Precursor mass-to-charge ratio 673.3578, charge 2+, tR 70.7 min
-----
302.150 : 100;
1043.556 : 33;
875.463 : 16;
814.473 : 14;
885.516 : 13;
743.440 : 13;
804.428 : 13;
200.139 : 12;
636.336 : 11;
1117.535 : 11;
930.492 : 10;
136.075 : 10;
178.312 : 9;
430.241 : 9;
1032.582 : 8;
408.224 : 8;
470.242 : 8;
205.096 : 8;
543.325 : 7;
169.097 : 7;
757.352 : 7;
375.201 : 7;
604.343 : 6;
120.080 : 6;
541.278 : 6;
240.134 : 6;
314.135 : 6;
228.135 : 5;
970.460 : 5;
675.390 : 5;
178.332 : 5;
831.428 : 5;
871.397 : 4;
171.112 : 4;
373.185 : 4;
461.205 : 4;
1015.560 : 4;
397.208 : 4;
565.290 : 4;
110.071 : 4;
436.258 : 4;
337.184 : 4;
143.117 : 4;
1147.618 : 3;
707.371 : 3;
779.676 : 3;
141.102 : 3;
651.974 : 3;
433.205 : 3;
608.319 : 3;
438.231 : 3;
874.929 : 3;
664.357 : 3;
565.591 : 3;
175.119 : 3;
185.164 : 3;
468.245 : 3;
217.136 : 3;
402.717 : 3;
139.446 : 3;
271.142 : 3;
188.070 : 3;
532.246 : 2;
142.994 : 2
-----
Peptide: TPDFAASLLPASR
ID confidence: 99%
PTMs: none
Matched intensity: 20%
Backbone bonds with an ion: 8 of 12
Neutral mass: 1344.701 Da
Peak identities:
120.080 → Imm-F
171.112 → a(2)
175.119 → y(1)
314.135 → b(3)
430.241 → y(4)
433.205 → a(4)
461.205 → b(4)
543.325 → y(5)
664.357 → parent-H2O^2
743.440 → y(7)
814.473 → y(8)
885.516 → y(9)
1015.560 → y(10)-NH3
1032.582 → y(10)
1147.618 → y(11)

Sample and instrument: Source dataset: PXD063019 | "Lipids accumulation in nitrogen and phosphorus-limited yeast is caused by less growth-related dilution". Organisms in this study: Yarrowia lipolytica and Rhodotorula toruloides. The proteins underwent trypsin digestion. Fragmentation by HCD.